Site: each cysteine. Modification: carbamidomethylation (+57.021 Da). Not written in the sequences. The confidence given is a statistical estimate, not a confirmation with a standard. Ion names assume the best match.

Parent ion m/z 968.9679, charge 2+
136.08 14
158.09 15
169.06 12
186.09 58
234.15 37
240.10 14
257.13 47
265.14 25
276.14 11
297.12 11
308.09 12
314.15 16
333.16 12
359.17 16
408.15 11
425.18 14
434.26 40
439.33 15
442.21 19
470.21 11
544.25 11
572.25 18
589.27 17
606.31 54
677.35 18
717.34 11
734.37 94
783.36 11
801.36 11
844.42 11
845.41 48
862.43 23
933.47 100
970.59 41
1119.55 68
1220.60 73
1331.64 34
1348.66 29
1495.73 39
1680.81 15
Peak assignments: 933.47 (y10) | 734.37 (y8) | 1220.60 (y12) | 1119.55 (y11) | 186.09 (b2) | 606.31 (y6) | 845.41 (y9-NH3) | 257.13 (b3) | 434.26 (y4) | 1495.73 (y14) | 234.15 (y2) | 1348.66 (y13) | 862.43 (y9) | 442.21 (b5) | 677.35 (y7) | 572.25 (b6-NH3) | 589.27 (b6) | 359.17 (int TWA) | 314.15 (b4) | 1680.81 (y16) | 158.09 (a2) | 240.10 (b3-NH3) | 425.18 (b5-NH3) | 169.06 (b2-NH3) | 333.16 (int GQF) | 297.12 (b4-NH3) | 276.14 (int QF) | 801.36 (b8-NH3) | 717.34 (b7) | 844.42 (y9-H2O)
Proposed peptide: NAAGQFQTWAQGAGDTVSK
ID confidence: 0.99
PTMs: none
Elemental formula: C83H125N25O29
Cleavages seen: 14 of 18
Source protein: Secreted protein, putative (IscW_ISCW004311, B7PEZ9)
Protein's organism: Ixodes scapularis
Precursor neutral mass: 1935.921 Da
Residues whose order the peaks leave open: N1-A2, G14-D15, T16-V17, S18-K19

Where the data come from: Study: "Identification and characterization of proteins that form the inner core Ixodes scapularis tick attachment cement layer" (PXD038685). The study covers Ixodes scapularis and Oryctolagus cuniculus. Sample details: extract: urea protein extract, trypsin digest. For digestion, trypsin was used. MS instrument: Q Exactive HF.